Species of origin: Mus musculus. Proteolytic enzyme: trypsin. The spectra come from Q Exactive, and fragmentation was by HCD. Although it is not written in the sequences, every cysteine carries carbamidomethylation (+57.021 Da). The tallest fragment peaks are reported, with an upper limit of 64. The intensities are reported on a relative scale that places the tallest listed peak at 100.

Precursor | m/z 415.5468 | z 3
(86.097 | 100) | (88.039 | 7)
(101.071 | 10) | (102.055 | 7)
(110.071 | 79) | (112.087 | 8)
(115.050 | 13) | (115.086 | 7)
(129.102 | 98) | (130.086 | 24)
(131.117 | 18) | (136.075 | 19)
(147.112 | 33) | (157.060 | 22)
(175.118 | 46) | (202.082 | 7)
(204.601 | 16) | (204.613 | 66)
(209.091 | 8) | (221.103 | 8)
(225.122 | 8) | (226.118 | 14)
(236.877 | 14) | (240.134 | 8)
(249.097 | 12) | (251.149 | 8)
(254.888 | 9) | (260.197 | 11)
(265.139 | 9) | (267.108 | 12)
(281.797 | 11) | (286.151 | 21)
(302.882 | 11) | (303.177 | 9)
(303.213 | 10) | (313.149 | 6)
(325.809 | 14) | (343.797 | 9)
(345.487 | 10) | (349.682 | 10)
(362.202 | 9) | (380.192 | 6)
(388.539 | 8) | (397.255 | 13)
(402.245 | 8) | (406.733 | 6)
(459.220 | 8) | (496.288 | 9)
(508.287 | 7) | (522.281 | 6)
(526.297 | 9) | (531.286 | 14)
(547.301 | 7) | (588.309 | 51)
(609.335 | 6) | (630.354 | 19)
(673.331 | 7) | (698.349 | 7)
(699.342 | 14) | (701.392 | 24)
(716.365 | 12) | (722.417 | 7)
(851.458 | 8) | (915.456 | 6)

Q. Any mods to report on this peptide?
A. Yes, namely oxidation on M6.

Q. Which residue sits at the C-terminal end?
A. K, lysine.

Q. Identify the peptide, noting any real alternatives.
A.
1. SNKEIM[Oxidation]EHIK 0.99

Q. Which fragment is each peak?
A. 86.097 -> Imm-L/I, 102.055 -> Imm-E, 110.071 -> Imm-H, 129.102 -> y1-H2O, 130.086 -> y1-NH3, 147.112 -> y1, 202.082 -> b2, 260.197 -> y2, 313.149 -> b3-NH3, 380.192 -> EHI internal, 397.255 -> y3, 459.220 -> b4, 508.287 -> y4-H2O, 522.281 -> y8^2, 526.297 -> y4, 609.335 -> y5-CH4SO, 673.331 -> y5, 722.417 -> y6-CH4SO, 851.458 -> y7-CH4SO, 915.456 -> y7